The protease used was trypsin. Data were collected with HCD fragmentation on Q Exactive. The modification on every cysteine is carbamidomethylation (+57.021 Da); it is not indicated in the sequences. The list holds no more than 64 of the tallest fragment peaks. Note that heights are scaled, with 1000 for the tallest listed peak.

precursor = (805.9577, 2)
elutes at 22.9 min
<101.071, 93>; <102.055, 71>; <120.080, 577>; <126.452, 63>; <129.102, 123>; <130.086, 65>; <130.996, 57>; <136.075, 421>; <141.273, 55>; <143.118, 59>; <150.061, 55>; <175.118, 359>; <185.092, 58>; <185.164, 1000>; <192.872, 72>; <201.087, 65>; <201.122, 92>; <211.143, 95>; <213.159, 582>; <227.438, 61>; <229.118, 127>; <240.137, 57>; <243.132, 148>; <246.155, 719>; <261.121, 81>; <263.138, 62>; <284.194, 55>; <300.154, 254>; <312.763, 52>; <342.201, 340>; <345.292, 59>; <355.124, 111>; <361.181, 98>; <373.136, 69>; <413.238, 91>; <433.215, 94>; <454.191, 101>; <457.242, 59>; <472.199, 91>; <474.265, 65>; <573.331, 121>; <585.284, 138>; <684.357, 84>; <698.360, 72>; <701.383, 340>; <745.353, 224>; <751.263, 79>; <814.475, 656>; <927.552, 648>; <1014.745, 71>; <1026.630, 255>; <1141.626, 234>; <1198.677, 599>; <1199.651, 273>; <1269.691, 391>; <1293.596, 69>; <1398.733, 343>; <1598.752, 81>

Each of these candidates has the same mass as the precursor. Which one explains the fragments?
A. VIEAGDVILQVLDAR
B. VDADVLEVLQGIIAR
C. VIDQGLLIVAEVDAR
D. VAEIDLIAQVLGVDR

A fits best.

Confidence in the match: almost certain
Peaks accounted for: a2 (185.164) | y2 (246.155) | y7 (814.475) | y8 (927.552) | y11 (1198.677) | b2 (213.159) | y1 (175.118) | y6 (701.383) | b3 (342.201) | y9 (1026.630) | internal-LDA (300.154) | internal-IE (243.132) | b6 (585.284) | internal-LD (229.118) | y5 (573.331) | y3 (361.181) | immonium Q (101.071) | internal-LD-CO (201.122) | b4 (413.238) | b7 (684.357) | immonium E (102.055) | internal-EAGD (373.136) | internal-EA (201.087) | y4 (474.265) | y4-NH3 (457.242)